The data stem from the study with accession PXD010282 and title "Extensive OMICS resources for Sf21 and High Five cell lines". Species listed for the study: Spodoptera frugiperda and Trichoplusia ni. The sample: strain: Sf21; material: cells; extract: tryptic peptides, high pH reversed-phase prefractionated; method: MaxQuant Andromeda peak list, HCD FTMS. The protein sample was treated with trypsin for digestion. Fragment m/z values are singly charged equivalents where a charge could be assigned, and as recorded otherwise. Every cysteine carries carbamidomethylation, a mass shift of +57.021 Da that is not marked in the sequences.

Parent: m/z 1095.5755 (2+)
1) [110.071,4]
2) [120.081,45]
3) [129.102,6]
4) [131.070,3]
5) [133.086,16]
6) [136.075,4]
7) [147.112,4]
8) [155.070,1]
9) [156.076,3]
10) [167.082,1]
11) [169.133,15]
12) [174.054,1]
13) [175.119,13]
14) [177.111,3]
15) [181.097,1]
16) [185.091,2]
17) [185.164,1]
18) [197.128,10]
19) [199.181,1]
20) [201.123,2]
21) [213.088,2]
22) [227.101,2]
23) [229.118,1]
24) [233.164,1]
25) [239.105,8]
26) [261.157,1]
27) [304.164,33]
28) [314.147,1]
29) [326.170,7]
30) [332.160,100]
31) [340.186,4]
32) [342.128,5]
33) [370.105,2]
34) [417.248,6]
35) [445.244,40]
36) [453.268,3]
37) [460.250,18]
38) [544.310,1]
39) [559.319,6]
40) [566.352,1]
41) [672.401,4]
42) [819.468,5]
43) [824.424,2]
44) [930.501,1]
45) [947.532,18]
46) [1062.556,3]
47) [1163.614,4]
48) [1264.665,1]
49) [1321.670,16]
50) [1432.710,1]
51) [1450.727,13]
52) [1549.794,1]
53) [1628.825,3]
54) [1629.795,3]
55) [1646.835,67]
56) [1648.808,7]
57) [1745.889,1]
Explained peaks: 175.119 y1; 304.164 y2; 460.250 y4; 559.319 y5; 672.401 y6; 819.468 y7; 947.532 y8; 1062.556 y9; 1163.614 y10; 1264.665 y11; 1321.670 y12; 1450.727 y13; 1549.794 y14; 1646.835 y15; 1745.889 y16; 185.091 b2; 332.160 b3; 445.244 b4; 544.310 b5; 930.501 y8-NH3; 1432.710 y13-H2O; 1628.825 y15-H2O; 1629.795 y15-NH3; 167.082 b2-H2O; 314.147 b3-H2O; 417.248 a4; 169.133 internal-VP-CO; 197.128 internal-VP; 201.123 internal-VE-CO; 229.118 internal-VE; 326.170 internal-PVE; 120.081 F immonium
Peptide: [+27.9949]-VGFIVPVEGTTDQFLVGVER
How sure: 85%
PTMs: formylation on the N-terminus; Calculated monoisotopic mass: 2189.1368 Da; Error: -0.2 ppm; Share of listed intensity explained: 84%; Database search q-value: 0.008; Neutral mass: 2189.136 Da; Order not shown by the fragments: V1-G2, G17-V18